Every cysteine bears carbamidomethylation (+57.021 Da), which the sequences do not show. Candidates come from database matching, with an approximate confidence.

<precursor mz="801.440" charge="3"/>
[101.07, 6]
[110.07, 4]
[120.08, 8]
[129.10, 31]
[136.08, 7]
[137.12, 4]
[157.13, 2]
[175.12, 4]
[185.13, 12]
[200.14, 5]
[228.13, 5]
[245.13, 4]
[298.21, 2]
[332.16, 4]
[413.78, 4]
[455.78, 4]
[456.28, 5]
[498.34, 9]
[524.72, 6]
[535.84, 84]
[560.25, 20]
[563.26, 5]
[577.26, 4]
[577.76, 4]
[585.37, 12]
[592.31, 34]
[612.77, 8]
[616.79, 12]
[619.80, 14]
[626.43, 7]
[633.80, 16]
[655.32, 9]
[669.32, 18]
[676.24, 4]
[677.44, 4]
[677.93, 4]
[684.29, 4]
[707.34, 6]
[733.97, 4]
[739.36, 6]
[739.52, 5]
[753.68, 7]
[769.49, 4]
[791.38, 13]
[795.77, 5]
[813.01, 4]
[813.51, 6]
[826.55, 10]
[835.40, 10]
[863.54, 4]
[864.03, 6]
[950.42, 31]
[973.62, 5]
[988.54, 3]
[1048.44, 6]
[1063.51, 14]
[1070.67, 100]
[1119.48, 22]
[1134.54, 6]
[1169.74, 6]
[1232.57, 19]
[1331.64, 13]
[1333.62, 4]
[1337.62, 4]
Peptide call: CIKDCTSALALVPFSIKPLLR
Estimated confidence: 0.90
Could also be: n/a
Mods: only the fixed ones | Chemical formula: C108H184N28O29S2 | Theoretical neutral mass: 2401.3225 Da | Intensity explained: 42% | Protein: Mitochondrial import receptor subunit TOM34 (TOMM34, Q15785)
Fragment matches:
mz,ion
120.08,imm(F)
175.12,y1
298.21,int. LAL
332.16,int. PFS
413.78,y7++
498.34,y4
535.84,y9++
585.37,y10++
626.43,y5
677.44,y12++
677.93,y12++ M+1
733.97,y13++
739.52,y6
769.49,y14++
795.77,p-NH3+++
813.01,y15++
813.51,y15++ M+1
826.55,y7
863.54,y16++
864.03,y16++ M+1
973.62,y8
1070.67,y9
1169.74,y10

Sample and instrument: The sample analysed here came from Homo sapiens. Sample details: material: cells; strain: 143B.TK- and its rho0 derivative (mixed); method: SILAC labelling, Q Exactive; silac mix: rho0 cells versus parental 143B.TK- cells. Fragmentation method: HCD.